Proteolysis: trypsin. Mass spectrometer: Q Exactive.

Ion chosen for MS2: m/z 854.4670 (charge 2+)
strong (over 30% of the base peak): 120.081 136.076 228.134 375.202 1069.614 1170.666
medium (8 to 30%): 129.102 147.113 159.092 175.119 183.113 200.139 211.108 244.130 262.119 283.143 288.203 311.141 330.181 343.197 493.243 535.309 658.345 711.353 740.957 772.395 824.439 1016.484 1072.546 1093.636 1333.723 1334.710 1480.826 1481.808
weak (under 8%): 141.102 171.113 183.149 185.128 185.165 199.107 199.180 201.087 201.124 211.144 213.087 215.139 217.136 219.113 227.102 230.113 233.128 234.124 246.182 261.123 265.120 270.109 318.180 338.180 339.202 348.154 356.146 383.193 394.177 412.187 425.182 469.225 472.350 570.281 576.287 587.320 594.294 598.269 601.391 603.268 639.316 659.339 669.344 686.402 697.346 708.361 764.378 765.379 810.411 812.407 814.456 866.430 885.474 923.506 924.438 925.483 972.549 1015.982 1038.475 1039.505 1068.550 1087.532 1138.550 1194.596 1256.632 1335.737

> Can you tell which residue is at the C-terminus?
Lysine (K)

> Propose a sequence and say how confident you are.
LNFYTPEELELIVK
Reliability: high, 99%
Other contenders: none close

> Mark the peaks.
147.113: y1; 246.182: y2; 472.350: y4; 601.391: y5; 972.549: y8; 1069.614: y9; 535.309: y9^2; 1170.666: y10; 1333.723: y11; 228.134: b2; 375.202: b3; 639.316: b5; 129.102: y1-18; 211.108: b2-17; 200.139: a2; 171.113: int. TP-28; 199.107: int. TP; 227.102: int. PE; 234.124: int. NF-28; 262.119: int. NF; 265.120: int. YT; 283.143: int. FY-28; 311.141: int. FY; 356.146: int. PEE; 394.177: int. FYT-18; 412.187: int. FYT; 425.182: int. NFY; 598.269: int. PEELE; 711.353: int. PEELEL; 120.081: imm(F); 136.076: imm(Y)

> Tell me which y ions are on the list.
y1, y2, y4, y5, y8, y9, y10 and y11.